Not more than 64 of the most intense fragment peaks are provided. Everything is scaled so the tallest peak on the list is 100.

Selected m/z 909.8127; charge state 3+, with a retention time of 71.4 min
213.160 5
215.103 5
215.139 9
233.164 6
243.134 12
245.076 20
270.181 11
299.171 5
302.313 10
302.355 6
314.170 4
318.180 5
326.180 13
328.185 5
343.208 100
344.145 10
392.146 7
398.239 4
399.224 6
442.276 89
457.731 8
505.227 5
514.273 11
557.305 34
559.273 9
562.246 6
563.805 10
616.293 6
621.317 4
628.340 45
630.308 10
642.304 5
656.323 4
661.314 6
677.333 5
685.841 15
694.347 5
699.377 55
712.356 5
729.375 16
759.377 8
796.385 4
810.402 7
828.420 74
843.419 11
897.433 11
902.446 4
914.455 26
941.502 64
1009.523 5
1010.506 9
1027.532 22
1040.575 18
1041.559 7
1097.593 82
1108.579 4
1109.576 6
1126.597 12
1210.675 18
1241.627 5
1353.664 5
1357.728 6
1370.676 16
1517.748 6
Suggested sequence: LTTNEAVNALVDEFIGVLEAADVPAR - firm
Modified residues: none
Elemental formula: C120H195N31O41
Monoisotopic mass: 2726.4127 Da
Error: +1.3 ppm
Intensity explained: 85%
Backbone bonds with an ion: 19 of 25
Measured neutral mass: 2726.416 Da
Peak identities: y_3 at 343.208, y_4 at 442.276, y_11 at 1097.593, y_8 at 828.420, y_9 at 941.502, y_7 at 699.377, y_6 at 628.340, y_5 at 557.305, b_9 at 914.455, b_10 at 1027.532, internal DE at 245.076, y_12 at 1210.675, y_10 at 1040.575, b_13 at 1370.676, b_7 at 729.375, y_3-NH3 at 326.180, internal LE at 243.134, b_9-NH3 at 897.433, internal IGV at 270.181, b_8 at 843.419, b_6 at 630.308, internal VDE at 344.145, b_10-NH3 at 1010.506, b_5 at 559.273, b_2 at 215.139, y_8-H2O at 810.402, internal DEF at 392.146, b_11-NH3 at 1109.576, internal ALVD at 399.224, b_14 at 1517.748, b_10-H2O at 1009.523, b_12 at 1241.627, internal VD at 215.103, internal NAL at 299.171, internal LV at 213.160, internal FIG at 318.180, b_7-NH3 at 712.356, internal DEFI at 505.227, internal LVD at 328.185, internal LEA at 314.170, internal VNAL at 398.239

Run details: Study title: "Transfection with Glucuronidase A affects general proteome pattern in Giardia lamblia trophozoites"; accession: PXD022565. Species of origin: Giardia duodenalis assemblage B. Conditions of this sample: strain: WBC6; material: trophozoites; genotype: wild type (untransfected); medium: modified TYI-S-33. Proteins were proteolysed with trypsin. Fragmentation was carried out by HCD, with Q Exactive HF as the instrument.